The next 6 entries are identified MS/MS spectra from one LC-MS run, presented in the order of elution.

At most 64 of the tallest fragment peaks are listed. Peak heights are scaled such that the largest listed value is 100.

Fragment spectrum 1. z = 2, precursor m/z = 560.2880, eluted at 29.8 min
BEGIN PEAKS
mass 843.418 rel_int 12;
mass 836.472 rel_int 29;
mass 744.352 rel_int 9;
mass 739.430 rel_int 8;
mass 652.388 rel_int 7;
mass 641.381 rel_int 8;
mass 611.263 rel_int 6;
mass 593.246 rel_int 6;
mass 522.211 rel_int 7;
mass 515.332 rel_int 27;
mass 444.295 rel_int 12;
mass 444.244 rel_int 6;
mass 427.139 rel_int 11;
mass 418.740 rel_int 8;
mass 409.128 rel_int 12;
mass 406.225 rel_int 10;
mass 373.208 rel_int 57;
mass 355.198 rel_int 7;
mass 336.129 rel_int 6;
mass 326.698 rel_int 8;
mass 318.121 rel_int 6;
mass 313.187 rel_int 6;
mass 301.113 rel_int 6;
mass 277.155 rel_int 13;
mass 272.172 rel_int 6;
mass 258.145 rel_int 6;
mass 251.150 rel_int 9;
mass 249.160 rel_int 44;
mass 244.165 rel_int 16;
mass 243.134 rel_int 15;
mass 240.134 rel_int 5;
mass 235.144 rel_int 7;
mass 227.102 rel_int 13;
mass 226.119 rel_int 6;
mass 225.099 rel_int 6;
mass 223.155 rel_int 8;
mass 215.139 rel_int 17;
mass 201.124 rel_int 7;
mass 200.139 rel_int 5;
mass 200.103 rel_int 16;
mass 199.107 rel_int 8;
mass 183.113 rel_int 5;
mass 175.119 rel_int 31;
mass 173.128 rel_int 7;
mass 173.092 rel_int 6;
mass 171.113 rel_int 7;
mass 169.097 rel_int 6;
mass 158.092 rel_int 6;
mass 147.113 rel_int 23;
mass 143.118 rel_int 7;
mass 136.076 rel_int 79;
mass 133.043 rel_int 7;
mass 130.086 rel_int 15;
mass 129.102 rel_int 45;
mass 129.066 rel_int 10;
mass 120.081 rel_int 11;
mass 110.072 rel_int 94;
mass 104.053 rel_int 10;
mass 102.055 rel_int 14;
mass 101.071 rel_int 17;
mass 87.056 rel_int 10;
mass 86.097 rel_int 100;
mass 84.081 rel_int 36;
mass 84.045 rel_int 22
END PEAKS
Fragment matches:
147.113: y1 +K
373.208: y3 +PE
444.244: y4 +A
258.145: y5++ +A
744.352: y7 +DN
843.418: y8 +V
277.155: b2 +LY
129.102: y1-H2O
130.086: y1-NH3
355.198: y3-H2O
249.160: a2
240.134: int(AAP)
301.113: int(DNA)
84.045: imm. E-H2O
84.081: imm. K-NH3
86.097: imm. L/I
87.056: imm. N
102.055: imm. E
136.076: imm. Y
Proposed sequence: LYVDNAAPEK - 99%

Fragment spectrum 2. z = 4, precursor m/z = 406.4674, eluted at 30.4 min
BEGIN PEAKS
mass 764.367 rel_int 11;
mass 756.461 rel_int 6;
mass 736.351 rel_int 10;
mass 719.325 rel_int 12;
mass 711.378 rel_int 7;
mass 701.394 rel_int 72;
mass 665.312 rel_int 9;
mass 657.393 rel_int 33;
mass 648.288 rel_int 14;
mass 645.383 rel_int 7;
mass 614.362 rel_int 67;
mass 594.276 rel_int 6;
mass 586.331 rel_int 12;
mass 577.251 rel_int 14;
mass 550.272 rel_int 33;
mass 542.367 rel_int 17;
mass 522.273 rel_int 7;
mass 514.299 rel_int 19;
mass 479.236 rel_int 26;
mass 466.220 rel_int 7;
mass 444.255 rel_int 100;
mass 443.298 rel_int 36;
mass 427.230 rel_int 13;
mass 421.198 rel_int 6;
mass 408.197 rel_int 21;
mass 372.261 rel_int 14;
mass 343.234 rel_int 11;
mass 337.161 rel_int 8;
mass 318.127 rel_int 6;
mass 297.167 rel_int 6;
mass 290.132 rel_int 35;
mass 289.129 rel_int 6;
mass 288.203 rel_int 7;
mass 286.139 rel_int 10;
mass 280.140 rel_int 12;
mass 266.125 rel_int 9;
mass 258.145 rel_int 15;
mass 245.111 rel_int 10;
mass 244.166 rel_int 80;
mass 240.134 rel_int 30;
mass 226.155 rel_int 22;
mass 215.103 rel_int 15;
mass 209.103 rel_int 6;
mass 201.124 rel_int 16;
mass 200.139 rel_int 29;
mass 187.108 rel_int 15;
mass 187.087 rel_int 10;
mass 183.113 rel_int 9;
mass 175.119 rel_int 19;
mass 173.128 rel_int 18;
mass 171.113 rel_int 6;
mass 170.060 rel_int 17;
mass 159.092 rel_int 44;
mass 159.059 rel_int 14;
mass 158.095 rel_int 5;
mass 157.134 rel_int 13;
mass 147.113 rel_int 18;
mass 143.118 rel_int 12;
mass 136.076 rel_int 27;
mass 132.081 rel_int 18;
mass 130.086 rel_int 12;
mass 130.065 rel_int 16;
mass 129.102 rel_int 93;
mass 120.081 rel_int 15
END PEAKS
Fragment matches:
147.113: y1 +K
244.166: y2 +P
372.261: y3 +K
443.298: y4 +A
542.367: y5 +V
657.393: y6 +D
756.461: y7 +V
318.127: b2 +MW
129.102: y1-H2O
130.086: y1-NH3
226.155: y2-H2O
290.132: a2
280.140: int(AAH)
286.139: int(AVD)
337.161: int(AHQ)
408.197: int(AAHQ)
466.220: int(WAAH)
159.092: imm. W
Proposed sequence: MWAAHQAAVDVAKPK - 99%

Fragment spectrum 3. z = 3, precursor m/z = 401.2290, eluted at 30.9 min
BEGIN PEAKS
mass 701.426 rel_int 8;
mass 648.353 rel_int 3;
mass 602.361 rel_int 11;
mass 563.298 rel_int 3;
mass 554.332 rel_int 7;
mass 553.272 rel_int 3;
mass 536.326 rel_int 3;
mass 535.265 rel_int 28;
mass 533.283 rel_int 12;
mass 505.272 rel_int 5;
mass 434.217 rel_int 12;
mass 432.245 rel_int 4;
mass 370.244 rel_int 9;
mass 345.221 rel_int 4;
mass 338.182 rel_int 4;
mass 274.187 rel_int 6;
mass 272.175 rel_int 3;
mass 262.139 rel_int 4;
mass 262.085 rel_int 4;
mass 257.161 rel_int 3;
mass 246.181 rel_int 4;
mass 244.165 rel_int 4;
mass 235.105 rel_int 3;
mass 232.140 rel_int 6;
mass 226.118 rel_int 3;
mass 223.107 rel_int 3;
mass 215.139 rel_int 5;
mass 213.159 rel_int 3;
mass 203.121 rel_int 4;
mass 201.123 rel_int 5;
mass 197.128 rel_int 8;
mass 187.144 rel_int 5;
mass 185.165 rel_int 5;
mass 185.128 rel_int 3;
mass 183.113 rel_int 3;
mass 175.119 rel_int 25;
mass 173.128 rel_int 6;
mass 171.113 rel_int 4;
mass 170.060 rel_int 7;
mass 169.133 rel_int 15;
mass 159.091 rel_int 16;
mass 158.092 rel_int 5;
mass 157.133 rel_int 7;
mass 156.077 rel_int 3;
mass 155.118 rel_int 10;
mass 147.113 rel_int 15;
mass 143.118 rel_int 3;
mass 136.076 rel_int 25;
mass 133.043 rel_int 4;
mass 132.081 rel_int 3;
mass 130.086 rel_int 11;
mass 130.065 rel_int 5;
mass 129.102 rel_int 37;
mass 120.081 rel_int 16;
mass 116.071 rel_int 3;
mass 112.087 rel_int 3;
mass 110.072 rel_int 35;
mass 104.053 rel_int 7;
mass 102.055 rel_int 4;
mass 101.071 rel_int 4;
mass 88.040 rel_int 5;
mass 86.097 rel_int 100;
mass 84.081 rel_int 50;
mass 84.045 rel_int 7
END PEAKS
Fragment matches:
175.119: y1 +R
274.187: y2 +V
434.217: y3 +C[Carbamidomethyl]
535.265: y4 +T
648.353: y5 +I
370.244: b4
554.332: b6 +PS
158.092: y1-NH3
257.161: y2-NH3
226.118: int(GAP)
84.081: imm. K-NH3
86.097: imm. L/I
112.087: imm. R-NH3
133.043: imm. C(cam)
Proposed sequence: KLGAPSITC[Carbamidomethyl]VR - 99%

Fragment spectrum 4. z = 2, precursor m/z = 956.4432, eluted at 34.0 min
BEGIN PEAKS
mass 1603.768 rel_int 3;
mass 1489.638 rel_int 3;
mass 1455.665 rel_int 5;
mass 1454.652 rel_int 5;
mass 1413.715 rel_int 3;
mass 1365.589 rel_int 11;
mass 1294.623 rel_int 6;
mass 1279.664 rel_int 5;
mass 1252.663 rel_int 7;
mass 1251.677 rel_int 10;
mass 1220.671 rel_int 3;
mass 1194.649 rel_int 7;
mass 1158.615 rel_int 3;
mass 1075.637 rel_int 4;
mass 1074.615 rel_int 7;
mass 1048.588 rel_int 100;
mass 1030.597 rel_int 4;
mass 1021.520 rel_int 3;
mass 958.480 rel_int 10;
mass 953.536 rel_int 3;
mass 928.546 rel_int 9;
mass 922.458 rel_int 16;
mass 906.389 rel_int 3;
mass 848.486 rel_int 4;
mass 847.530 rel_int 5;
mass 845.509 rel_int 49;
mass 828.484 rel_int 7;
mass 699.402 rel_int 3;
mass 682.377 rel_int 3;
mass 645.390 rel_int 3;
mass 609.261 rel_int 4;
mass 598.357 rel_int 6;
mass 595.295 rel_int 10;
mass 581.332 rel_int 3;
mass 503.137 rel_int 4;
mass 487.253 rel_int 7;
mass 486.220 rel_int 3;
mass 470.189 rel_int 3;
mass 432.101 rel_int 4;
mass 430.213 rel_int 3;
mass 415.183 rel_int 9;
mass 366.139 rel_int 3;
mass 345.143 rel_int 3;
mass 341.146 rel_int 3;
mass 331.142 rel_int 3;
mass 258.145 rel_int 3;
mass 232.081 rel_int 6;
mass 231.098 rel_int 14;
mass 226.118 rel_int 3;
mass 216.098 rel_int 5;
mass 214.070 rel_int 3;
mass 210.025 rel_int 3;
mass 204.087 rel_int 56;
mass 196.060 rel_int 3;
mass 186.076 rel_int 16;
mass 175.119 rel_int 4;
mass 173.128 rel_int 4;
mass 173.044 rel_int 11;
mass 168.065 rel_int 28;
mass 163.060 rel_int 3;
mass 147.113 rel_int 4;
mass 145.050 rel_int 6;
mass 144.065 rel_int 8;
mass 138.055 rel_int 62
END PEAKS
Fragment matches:
175.119: y1 +R
595.295: y5
922.458: y8 +PMV
1021.520: y9 +V
1294.623: y12 +GSE
1454.652: y13 +C[Carbamidomethyl]
216.098: b2 +SQ
345.143: b3 +E
1455.665: y13 13C
Proposed sequence: SQELC[Carbamidomethyl]GSEVPMVPEHGR - 90%

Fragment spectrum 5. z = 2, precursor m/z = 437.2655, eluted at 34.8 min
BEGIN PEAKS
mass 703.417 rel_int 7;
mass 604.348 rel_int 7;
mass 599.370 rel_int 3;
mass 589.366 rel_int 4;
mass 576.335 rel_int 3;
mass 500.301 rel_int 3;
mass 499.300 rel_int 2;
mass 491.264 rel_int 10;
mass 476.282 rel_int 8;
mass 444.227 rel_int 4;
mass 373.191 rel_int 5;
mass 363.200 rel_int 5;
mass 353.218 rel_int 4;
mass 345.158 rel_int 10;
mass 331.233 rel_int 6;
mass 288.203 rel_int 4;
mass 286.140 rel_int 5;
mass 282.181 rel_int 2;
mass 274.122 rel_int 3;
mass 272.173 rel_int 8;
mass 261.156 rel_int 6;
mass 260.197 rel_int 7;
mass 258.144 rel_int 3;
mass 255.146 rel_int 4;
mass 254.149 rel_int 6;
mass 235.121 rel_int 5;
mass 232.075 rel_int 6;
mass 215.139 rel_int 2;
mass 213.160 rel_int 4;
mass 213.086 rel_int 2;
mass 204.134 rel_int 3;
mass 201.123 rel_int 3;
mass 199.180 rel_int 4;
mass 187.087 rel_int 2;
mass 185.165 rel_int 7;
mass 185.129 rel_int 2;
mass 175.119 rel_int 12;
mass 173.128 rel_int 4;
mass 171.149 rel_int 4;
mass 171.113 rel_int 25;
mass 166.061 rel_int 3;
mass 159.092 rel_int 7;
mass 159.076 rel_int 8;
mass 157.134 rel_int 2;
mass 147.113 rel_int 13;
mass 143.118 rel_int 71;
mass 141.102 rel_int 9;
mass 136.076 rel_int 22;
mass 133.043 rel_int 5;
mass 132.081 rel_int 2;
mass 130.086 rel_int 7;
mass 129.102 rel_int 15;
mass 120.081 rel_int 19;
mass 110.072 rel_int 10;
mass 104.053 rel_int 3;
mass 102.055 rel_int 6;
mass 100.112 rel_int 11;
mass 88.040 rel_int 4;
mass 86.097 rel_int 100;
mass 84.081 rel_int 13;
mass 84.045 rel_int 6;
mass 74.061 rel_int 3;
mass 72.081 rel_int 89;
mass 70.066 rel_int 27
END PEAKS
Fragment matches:
147.113: y1 +K
260.197: y2 +L
331.233: y3 +A
491.264: y4 +C[Carbamidomethyl]
604.348: y5 +L
703.417: y6 +V
171.113: b2 +AV
129.102: y1-H2O
130.086: y1-NH3
143.118: a2
157.134: int(AL-CO)
185.129: int(AL)
185.165: int(VL-CO)
213.160: int(VL)
232.075: int(C[Carbamidomethyl]A)
274.122: int(LC[Carbamidomethyl])
345.158: int(LC[Carbamidomethyl]A)
373.191: int(VLC[Carbamidomethyl])
444.227: int(VLC[Carbamidomethyl]A)
72.081: imm. V
84.081: imm. K-NH3
86.097: imm. L/I
133.043: imm. C(cam)
Proposed sequence: AVVLC[Carbamidomethyl]ALK - 99%

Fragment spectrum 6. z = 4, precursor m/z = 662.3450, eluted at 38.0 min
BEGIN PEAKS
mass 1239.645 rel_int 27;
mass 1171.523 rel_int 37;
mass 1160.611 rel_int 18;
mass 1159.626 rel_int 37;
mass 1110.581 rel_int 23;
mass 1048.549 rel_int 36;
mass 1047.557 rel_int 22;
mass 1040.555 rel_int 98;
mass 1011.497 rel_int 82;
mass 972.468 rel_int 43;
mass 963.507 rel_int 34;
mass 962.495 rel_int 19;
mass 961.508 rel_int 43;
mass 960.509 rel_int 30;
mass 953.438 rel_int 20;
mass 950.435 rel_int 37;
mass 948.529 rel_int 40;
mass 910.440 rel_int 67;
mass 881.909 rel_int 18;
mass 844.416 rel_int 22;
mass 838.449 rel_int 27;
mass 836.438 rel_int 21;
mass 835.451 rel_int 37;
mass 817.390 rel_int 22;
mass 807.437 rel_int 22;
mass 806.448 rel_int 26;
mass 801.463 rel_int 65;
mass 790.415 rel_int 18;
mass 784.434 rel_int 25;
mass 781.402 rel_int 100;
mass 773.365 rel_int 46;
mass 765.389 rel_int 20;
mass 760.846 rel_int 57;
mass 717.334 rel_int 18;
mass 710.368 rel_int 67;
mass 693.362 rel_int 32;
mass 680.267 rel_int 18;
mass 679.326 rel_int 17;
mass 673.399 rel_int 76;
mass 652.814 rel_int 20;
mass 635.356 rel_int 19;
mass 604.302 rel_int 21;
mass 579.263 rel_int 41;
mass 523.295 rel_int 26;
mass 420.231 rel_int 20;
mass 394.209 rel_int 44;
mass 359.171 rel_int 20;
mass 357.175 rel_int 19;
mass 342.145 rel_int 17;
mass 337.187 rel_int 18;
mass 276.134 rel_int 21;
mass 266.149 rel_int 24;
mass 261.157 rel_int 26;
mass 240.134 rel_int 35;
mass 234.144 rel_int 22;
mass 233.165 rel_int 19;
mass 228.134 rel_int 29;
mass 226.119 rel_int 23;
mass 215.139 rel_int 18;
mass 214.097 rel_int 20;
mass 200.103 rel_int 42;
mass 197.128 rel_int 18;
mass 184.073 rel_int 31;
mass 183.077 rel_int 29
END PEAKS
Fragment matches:
234.144: y2 +SK
693.362: y6
806.448: y7 +L
1040.555: y9 +PH
1239.645: y11 +AQ
200.103: b2 +AQ
579.263: b6
773.365: b8 +PP
844.416: b9 +A
972.468: b10 +Q
183.077: b2-NH3
240.134: int(PAA)
266.149: int(PPA)
337.187: int(PPAA)
394.209: int(PPAQ)
Proposed sequence: AQGQGHPPAQPPAAVAQPHLSVC[Carbamidomethyl]LSK - 90%

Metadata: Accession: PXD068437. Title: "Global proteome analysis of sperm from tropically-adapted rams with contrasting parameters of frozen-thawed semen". The sample is from Ovis aries. Label-free shotgun proteomics of sperm from tropically adapted hair rams classified as high or low semen freezability based on the loss of post-thaw motility. Each ram contributed two pooled sperm samples, from odd- and even-numbered collection days, each run in technical duplicate. The aim was to find proteins linked to sperm cryotolerance. Sample details: strain: hair sheep. Digestion was done with trypsin. Data were collected on Q Exactive Plus.